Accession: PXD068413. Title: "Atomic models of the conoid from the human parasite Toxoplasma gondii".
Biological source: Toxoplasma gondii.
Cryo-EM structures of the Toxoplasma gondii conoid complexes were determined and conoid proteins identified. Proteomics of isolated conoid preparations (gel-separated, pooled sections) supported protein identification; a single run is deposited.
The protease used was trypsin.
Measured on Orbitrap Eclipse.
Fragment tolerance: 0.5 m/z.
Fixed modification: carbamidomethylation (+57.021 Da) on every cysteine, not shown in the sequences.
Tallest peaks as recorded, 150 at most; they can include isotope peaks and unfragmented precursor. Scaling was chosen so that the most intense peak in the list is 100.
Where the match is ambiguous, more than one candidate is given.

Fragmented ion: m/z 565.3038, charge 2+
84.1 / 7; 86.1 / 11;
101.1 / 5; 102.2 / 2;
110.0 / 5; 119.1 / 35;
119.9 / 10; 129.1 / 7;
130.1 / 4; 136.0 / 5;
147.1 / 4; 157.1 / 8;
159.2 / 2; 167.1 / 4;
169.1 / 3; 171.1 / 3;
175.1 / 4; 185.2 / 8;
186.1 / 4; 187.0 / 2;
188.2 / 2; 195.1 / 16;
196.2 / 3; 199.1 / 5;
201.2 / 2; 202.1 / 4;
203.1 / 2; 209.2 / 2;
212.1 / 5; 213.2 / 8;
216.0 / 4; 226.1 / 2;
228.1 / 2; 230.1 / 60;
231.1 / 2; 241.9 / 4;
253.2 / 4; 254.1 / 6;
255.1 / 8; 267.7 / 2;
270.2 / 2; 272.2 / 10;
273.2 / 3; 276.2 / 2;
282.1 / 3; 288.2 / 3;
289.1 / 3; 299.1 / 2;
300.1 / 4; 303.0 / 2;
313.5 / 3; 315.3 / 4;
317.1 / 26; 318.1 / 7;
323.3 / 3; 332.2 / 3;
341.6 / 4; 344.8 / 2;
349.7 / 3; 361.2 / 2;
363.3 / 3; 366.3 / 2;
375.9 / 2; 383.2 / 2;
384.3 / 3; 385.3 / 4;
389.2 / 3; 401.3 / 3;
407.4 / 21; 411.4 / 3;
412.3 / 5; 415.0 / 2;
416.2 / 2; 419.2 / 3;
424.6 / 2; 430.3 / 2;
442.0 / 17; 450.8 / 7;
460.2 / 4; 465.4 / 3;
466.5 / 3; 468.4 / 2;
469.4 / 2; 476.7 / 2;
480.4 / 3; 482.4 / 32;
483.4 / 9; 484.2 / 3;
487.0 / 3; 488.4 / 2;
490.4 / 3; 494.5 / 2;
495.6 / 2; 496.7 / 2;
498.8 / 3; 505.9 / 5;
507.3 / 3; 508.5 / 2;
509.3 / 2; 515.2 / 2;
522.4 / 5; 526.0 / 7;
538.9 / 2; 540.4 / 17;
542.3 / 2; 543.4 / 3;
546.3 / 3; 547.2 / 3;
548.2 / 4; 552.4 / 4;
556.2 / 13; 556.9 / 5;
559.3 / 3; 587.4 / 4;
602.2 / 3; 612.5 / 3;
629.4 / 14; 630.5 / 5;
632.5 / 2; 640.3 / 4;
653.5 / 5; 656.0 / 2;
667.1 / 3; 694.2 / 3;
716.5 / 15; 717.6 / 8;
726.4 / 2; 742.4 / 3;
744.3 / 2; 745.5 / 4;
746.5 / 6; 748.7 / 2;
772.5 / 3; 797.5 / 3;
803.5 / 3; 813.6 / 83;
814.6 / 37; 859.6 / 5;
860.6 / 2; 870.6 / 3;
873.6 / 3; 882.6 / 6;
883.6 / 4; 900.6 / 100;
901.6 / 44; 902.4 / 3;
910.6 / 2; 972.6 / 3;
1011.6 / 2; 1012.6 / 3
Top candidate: TQSPSFPLPR
Conf.: very high
Mods: none
Monoisotopic mass: 1128.5928 Da
Precursor mass error: +0.3 ppm
Intensity explained: 53%
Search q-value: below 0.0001
Stretches of unproven order: T1-Q2
Labelled peaks: 86.1 [L/I immonium] | 175.1 [y1] | 212.1 [b2-H2O] | 213.2 [b2-NH3] | 230.1 [b2] | 272.2 [y2] | 300.1 [b3-NH3] | 317.1 [b3] | 385.3 [y3] | 407.4 [y7++] | 442.0 [y8-H2O++] | 482.4 [y4] | 483.4 [y4 M+1] | 556.2 [prec-H2O++] | 629.4 [y5] | 630.5 [y5 M+1] | 716.5 [y6] | 717.6 [y6 M+1] | 745.5 [b7] | 813.6 [y7] | 814.6 [y7 M+1] | 900.6 [y8] | 901.6 [y8 M+1] | 1011.6 [y9-NH3]